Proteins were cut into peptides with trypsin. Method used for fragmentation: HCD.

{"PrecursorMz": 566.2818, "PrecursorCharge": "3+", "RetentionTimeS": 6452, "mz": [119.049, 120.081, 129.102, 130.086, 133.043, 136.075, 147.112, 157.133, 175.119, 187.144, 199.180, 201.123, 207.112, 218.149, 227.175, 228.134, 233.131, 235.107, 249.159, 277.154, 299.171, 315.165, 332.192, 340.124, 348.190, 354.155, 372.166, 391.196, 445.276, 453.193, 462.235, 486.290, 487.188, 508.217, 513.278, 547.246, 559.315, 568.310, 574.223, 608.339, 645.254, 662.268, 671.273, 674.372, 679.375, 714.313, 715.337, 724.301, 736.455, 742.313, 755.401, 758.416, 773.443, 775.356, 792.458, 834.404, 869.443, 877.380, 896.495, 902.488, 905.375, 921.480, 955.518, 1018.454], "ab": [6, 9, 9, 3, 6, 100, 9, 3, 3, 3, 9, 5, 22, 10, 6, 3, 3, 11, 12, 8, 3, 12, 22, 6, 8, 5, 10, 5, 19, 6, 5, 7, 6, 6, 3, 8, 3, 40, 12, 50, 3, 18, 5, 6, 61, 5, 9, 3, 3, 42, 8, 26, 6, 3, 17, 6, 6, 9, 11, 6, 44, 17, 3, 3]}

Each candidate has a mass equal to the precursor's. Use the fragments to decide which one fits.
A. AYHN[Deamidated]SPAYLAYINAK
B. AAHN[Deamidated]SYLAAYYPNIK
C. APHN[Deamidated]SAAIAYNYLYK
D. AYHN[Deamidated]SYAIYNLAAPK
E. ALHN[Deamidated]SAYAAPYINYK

A - AYHN[Deamidated]SPAYLAYINAK.

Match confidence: 99%
Annotation: 129.102 (y1-H2O); 130.086 (y1-NH3); 136.075 (imm(Y)); 147.112 (y1); 201.123 (y2-NH3); 207.112 (a2); 218.149 (y2); 228.134 (int(IN)); 235.107 (b2); 249.159 (int(YL-CO)); 277.154 (int(YL)); 299.171 (int(INA)); 315.165 (y3-NH3); 332.192 (y3); 340.124 (int(HN[Deamidated]S)); 348.190 (int(AYL)); 354.155 (b3-H2O); 372.166 (b3); 391.196 (int(YIN)); 445.276 (y4); 453.193 (b8++); 462.235 (int(AYIN)); 487.188 (b4); 574.223 (b5); 608.339 (y5); 671.273 (b6); 679.375 (y6); 714.313 (a7); 724.301 (b7-H2O); 742.313 (b7); 792.458 (y7); 877.380 (a8); 905.375 (b8); 955.518 (y8); 1018.454 (b9)